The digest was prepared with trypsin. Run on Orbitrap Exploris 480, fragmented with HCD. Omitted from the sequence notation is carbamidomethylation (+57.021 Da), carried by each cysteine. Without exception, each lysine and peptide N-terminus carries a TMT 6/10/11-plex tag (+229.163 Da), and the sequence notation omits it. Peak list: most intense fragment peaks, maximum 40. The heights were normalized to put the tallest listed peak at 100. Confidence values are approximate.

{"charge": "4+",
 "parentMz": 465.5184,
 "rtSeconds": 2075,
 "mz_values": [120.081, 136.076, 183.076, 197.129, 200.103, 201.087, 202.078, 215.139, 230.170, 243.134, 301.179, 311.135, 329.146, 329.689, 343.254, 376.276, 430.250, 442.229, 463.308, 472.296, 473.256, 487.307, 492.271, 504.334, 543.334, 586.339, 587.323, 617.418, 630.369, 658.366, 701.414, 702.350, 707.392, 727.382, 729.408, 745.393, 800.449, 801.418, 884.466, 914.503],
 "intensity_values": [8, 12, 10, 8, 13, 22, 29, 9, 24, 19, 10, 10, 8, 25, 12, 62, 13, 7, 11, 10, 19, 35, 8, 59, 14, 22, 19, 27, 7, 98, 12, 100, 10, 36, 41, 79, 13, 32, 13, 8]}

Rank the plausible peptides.
IEDDVIEAQIQK
Chance of being right: 0.99

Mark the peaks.
230.170 → cleaved tag
311.135 → int. EAQ-18
329.146 → int. EAQ
343.254 → b1
376.276 → y1
442.229 → int. IEAQ
472.296 → b2
487.307 → y2-17
504.334 → y2
587.323 → b3
617.418 → y3
702.350 → b4
801.418 → b5
914.503 → b6

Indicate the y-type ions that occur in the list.
y1, y2 and y3.

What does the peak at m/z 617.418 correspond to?
mz=617.418; ion=y3; description=the last 3 residues (IQK), charge 1+